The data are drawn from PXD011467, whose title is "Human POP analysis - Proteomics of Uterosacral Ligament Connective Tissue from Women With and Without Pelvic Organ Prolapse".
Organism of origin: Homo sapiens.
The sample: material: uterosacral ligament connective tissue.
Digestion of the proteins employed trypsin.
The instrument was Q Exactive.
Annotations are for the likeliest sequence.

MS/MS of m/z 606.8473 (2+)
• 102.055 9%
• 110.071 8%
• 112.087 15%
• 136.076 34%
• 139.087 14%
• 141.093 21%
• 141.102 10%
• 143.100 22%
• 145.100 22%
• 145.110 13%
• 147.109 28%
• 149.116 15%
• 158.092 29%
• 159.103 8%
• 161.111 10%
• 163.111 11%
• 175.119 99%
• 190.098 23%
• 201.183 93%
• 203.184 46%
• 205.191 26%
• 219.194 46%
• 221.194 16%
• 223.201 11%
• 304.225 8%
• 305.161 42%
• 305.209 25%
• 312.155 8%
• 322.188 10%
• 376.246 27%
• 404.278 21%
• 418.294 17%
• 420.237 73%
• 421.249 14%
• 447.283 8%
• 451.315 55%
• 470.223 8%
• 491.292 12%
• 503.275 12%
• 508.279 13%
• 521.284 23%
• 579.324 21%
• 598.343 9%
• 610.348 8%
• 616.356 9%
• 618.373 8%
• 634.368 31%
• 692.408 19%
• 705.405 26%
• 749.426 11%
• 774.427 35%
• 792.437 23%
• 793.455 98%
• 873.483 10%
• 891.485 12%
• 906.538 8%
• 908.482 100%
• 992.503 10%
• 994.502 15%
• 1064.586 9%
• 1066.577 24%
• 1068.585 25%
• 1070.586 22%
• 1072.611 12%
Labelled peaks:
* 175.119 = y(1)
* 793.455 = y(7)
* 420.237 = b(1)
* 305.161 = y(2)-NH3
* 774.427 = b(5)-H2O
* 634.368 = b(3)
* 158.092 = y(1)-NH3
* 705.405 = b(4)
* 305.209 = intact tag
* 792.437 = b(5)
* 521.284 = b(2)
* 579.324 = y(5)
* 692.408 = y(6)
* 112.087 = immonium R-NH3
* 421.249 = y(3)
* 508.279 = y(4)
* 503.275 = b(2)-H2O
* 873.483 = b(6)-H2O
* 322.188 = y(2)
* 616.356 = b(3)-H2O
* 598.343 = prec-NH3^2
Matches:
- [iTRAQ8plex]-DTLASVFR (0.99)
Theoretical neutral mass: 1211.6817 Da | Explained intensity: 41% | Cleavages seen: 7 of 7 | Protein: Laminin subunit alpha-5 (LAMA5, O15230) | Position in protein: 2435-2442 | Taxon: Homo sapiens